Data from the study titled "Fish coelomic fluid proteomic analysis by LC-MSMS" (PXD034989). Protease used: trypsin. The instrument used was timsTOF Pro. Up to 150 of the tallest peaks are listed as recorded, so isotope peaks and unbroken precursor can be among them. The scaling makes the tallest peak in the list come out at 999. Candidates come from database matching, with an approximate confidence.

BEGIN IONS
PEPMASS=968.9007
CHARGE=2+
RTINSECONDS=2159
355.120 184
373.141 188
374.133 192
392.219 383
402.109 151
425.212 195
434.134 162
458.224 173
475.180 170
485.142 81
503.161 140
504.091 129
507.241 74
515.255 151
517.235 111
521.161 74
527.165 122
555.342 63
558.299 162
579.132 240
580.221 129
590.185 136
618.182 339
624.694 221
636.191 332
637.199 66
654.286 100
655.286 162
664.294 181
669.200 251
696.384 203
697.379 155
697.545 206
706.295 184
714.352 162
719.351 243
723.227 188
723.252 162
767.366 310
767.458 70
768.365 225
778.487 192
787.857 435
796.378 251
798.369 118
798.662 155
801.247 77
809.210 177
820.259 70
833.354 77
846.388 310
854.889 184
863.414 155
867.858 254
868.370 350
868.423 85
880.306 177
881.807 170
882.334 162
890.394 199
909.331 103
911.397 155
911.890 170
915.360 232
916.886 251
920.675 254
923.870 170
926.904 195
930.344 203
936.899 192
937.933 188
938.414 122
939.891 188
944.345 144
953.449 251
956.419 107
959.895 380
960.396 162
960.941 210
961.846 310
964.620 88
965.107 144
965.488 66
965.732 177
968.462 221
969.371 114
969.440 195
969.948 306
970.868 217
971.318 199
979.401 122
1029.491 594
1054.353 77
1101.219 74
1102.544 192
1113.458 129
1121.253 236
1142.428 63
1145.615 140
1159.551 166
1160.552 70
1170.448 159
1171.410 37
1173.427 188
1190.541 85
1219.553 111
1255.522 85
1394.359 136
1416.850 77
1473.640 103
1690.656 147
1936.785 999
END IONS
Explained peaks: 392.22: y4 | 507.24: y5 +D | 654.29: y6 +M[+15.9949] | 767.37: y7 +L | 1029.49: y9 +YV | 515.26: y9^2 | 1473.64: y15 | 787.86: y16^2 +T | 867.86: y17^2 +C[+57.0215] | 911.40: y18^2 +S | 521.16: b5 | 636.19: b6 +D | 723.23: b7 +S | 1170.45: b12 | 503.16: b5-H2O | 618.18: b6-H2O | 936.90: precursor-CH4SO^2 | 959.90: precursor-H2O^2 | 1936.79: precursor | 434.13: internal-C[+57.0215]TGD | 637.20: b6 M+1 | 768.37: y7 M+1 | 960.40: precursor-H2O^2 M+1
Putative IDs:
1. DSC[+57.0215]TGDSGGAYVLM[+15.9949]DGSTK: secure
Mods: carbamidomethylation on C3 and oxidation on M14 | Chemical formula: C76H121N21O34S2 | Calculated monoisotopic mass: 1935.7826 Da | Mass error: +2.2 ppm | Cleavages seen: 12 of 18 | Residues whose order the peaks leave open: G8-A10, Y11-V12, G16-K19